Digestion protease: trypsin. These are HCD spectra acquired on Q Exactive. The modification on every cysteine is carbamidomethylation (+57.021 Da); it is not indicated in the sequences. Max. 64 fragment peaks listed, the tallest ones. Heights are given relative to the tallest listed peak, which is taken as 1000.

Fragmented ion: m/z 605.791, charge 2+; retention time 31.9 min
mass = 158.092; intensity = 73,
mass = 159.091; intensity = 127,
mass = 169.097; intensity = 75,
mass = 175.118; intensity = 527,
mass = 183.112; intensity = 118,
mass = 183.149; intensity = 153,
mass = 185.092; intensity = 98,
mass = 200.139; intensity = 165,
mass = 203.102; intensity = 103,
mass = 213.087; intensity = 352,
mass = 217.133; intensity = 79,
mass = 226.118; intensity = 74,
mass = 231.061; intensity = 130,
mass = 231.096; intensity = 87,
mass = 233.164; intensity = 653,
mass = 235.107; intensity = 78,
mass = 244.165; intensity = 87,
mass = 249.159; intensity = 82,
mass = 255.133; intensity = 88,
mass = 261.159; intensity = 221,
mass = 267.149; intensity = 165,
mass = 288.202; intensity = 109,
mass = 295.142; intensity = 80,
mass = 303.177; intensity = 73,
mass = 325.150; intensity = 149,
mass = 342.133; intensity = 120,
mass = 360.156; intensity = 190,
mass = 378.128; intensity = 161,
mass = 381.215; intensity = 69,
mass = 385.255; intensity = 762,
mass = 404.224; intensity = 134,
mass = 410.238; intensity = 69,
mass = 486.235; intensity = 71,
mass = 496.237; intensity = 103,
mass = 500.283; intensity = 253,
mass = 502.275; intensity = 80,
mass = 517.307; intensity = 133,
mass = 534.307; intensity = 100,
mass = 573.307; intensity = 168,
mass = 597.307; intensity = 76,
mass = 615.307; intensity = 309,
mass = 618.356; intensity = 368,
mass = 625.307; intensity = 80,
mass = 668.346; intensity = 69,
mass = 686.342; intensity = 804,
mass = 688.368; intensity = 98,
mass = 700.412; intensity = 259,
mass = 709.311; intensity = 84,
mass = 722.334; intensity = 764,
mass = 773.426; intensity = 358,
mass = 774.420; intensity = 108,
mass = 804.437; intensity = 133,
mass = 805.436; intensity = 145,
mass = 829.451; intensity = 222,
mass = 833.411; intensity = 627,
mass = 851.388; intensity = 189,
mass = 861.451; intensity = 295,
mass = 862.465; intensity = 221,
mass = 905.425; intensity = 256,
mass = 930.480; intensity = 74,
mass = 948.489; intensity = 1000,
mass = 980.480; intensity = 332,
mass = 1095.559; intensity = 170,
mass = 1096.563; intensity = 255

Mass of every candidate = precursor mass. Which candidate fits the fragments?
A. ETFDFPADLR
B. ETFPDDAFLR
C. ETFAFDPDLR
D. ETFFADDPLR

Best fit: D
b and y ions matched in the spectrum: 5 for A, 5 for B, 7 for C and 9 for D.

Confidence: 0.99
Explained peaks: 158.09 y1-NH3, 175.12 y1, 203.10 a2, 213.09 b2-H2O, 231.10 b2, 288.20 y2, 360.16 b3-H2O, 385.26 y3, 500.28 y4, 615.31 y5, 686.34 y6, 833.41 y7, 980.48 y8